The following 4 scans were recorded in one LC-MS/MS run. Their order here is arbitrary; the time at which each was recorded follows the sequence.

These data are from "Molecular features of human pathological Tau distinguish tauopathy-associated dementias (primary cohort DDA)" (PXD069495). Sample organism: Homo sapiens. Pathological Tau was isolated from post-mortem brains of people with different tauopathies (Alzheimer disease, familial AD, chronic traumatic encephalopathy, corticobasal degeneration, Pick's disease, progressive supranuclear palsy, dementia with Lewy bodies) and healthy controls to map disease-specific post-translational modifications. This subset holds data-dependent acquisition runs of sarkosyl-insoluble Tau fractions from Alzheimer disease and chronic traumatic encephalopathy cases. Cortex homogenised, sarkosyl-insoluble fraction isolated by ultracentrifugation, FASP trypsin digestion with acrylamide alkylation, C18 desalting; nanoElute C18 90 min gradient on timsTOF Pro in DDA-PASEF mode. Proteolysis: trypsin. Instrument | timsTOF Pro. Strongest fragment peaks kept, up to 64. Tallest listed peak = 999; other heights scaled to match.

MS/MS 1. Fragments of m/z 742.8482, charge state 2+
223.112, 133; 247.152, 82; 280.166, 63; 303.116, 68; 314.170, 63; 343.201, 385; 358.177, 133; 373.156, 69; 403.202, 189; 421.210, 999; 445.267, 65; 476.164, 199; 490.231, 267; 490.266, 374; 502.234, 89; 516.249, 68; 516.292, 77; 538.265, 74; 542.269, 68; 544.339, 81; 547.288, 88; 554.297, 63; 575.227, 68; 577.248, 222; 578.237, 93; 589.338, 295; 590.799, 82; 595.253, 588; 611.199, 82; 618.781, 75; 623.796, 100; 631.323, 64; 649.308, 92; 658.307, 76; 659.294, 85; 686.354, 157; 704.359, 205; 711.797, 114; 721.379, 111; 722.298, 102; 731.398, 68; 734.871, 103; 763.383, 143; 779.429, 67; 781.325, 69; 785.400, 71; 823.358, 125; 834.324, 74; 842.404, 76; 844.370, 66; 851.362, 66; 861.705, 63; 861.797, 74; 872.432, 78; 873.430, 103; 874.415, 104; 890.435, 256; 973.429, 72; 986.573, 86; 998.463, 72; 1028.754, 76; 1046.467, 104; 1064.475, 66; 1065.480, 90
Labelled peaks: 421.210 -> y4+; 595.253 -> y5+; 343.201 -> b3+; 490.266 -> b4+; 589.338 -> b5+; 490.231 -> internal QFVD; 890.435 -> b7+; 577.248 -> y5-H2O+; 704.359 -> b6+; 403.202 -> y4-H2O+; 686.354 -> b6-H2O+; 223.112 -> y2+; 1046.467 -> b8-H2O+; 873.430 -> b7-NH3+; 872.432 -> b7-H2O+; 373.156 -> internal C[+71.0371]PT; 781.325 -> y6+; 575.227 -> internal VDWC[+71.0371]; 1064.475 -> b8+
Interpretation: TIQFVDWC[+71.0371]PTGF
Match probability: 99%
RT: 96.7 min

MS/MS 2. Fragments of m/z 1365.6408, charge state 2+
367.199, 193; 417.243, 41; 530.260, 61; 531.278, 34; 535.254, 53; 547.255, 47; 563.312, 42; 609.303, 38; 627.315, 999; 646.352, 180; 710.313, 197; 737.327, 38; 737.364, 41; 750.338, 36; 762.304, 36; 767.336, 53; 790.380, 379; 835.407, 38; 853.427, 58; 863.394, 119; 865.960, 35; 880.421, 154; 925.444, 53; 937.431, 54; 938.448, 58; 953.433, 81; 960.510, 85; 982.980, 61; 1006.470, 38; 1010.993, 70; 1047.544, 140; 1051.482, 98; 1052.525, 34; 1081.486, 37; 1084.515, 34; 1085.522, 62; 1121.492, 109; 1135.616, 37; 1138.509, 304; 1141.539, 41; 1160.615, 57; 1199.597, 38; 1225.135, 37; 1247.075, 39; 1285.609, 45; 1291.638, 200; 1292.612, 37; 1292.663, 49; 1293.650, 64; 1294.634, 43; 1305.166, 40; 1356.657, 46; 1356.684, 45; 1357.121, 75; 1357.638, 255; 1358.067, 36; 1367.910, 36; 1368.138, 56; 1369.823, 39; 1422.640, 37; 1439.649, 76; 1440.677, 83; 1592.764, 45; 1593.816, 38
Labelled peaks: 627.315 -> y5+; 790.380 -> y6+; 1138.509 -> b11+; 1291.638 -> y10+; 710.313 -> b6+; 367.199 -> y3+; 880.421 -> b8+; 863.394 -> b8-NH3+; 1121.492 -> b11-NH3+; 1051.482 -> b10+; 953.433 -> y7+; 1439.649 -> b14+; 1357.121 -> parent-NH3++; 1010.993 -> y18++; 530.260 -> y4+; 937.431 -> b9+; 767.336 -> b7+; 1356.657 -> parent-H2O++; 1592.764 -> y13+; 1422.640 -> b14-NH3+; 1081.486 -> y8+; 1292.612 -> b13+; 1084.515 -> y19++
Interpretation: GNVEYFGLGNSPGFPLQYYPYYGK
Match probability: 99%
RT: 95.3 min

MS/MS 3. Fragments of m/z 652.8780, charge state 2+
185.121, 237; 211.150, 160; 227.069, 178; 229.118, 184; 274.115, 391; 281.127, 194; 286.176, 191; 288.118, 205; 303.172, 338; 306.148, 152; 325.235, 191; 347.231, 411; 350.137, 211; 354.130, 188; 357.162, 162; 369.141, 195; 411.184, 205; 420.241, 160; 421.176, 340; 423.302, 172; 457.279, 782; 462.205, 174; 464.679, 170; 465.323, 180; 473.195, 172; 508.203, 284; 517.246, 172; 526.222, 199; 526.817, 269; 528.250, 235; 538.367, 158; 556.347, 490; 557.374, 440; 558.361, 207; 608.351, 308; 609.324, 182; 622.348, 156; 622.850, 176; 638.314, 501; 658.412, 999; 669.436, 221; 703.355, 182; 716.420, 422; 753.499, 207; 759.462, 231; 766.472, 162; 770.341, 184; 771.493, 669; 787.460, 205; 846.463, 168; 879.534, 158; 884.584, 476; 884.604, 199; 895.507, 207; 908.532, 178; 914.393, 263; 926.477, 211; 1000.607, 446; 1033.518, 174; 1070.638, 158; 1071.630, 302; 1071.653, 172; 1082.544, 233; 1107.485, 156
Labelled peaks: 658.412 -> y6+; 771.493 -> y7+; 884.584 -> y8+; 557.374 -> y5+; 347.231 -> y3+; 421.176 -> b4+; 608.351 -> y11-H2O++; 1071.630 -> b10+; 526.817 -> y10-H2O++; 350.137 -> internal YAD; 753.499 -> y7-H2O+; 1070.638 -> y10+; 306.148 -> b3+
Interpretation: AYADLLTPLISK
Match probability: 99%
RT: 80.2 min

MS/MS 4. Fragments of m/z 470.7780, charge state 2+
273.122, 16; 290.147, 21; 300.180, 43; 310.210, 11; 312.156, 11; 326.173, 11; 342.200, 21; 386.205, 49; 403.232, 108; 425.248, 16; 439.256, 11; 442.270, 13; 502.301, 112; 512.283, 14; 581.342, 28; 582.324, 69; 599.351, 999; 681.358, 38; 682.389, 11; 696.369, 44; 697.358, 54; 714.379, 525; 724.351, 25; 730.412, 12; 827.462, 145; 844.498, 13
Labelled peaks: 599.351 -> y5+; 714.379 -> y6+; 827.462 -> y7+; 502.301 -> y4+; 403.232 -> y3+; 582.324 -> y5-NH3+; 697.358 -> y6-NH3+; 386.205 -> y3-NH3+; 696.369 -> y6-H2O+; 300.180 -> y5++; 581.342 -> y5-H2O+; 290.147 -> y2+; 342.200 -> b3+; 273.122 -> y2-NH3+; 312.156 -> internal DPV; 439.256 -> b4+; 326.173 -> internal IDP
Interpretation: IIDPVLDR
Match probability: 99%
RT: 48.1 min